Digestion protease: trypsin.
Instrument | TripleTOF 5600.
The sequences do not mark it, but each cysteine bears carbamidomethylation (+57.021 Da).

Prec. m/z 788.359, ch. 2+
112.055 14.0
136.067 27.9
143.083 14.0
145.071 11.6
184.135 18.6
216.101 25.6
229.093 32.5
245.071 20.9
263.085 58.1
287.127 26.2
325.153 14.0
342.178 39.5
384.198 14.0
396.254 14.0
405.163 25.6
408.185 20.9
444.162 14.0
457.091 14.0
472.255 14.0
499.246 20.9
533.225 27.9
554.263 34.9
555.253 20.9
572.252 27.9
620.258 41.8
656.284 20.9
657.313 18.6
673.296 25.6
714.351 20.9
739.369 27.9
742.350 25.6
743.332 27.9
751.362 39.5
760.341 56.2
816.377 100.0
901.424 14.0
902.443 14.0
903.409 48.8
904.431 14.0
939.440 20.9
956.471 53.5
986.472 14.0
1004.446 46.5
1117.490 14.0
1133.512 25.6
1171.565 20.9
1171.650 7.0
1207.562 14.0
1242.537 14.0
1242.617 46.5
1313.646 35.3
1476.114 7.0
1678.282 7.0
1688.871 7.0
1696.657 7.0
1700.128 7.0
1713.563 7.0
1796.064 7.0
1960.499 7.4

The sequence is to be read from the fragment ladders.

The neutral mass of the precursor (m/z 788.359, 2+) is 1574.703 Da.

The y series goes from the C-terminus, and its starting value is water plus a proton (19.018):
y2 263.085: +244.067 = a gap, perhaps D + E
y4 405.163: +142.078 = a gap consistent with A + A
y5 533.225: +128.062 = Q
y6 620.258: +87.033 = S
y8 816.377: +196.119 = a gap, perhaps P + V
y9 903.409: +87.032 = S
y10 1004.446: +101.037 = T
From the last y ion up to MH+: 571.26 = residues not identified by this step

Start at 1.007 (a proton) and follow the b series from the N-terminus:
b2 229.093: +228.086 = a gap, perhaps M + P, or N + N
b3 342.178: +113.085 = L/I
b? 760.341: +418.163 = residues not identified by this step
b? 956.471: +196.130 = a gap, perhaps P + V
b? 1171.565: +215.094 = a gap, perhaps N + T, or Q + S
b? 1242.617: +71.052 = A
b? 1313.646: +71.029 = A
MH+ minus water minus the last b ion: 244.05 = a gap, perhaps D + E

Across the two ladders, b 342.178 to the complement of y 1004.446: 230.09 = a gap, perhaps E + T, or M + V

These steps get as far as {228.086}L{230.09}TS{196.130}SQAA{244.067}, leaving the gaps open. L is written for L/I.

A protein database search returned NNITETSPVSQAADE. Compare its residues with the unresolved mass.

Gap 228.086 -> NN (228.086)
Gap 230.09 -> TE (230.090)
Gap 196.130 -> PV (196.121)
Gap 244.067 -> DE (244.070)
The whole peptide comes to 1574.706 Da, against 1574.703 measured.

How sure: 99%
Peak assignments:
m/z 263.085: y2
m/z 405.163: y4
m/z 533.225: y5
m/z 620.258: y6
m/z 816.377: y8
m/z 903.409: y9
m/z 1004.446: y10
m/z 1133.512: y11
m/z 229.093: b2
m/z 342.178: b3
m/z 760.341: b7
m/z 956.471: b9
m/z 1171.565: b11
m/z 1242.617: b12
m/z 1313.646: b13
m/z 325.153: b3-NH3
m/z 554.263: b5-H2O
m/z 656.284: b6-NH3
m/z 742.350: b7-H2O
m/z 743.332: b7-NH3
m/z 939.440: b9-NH3
m/z 143.083: int AA
m/z 216.101: int SQ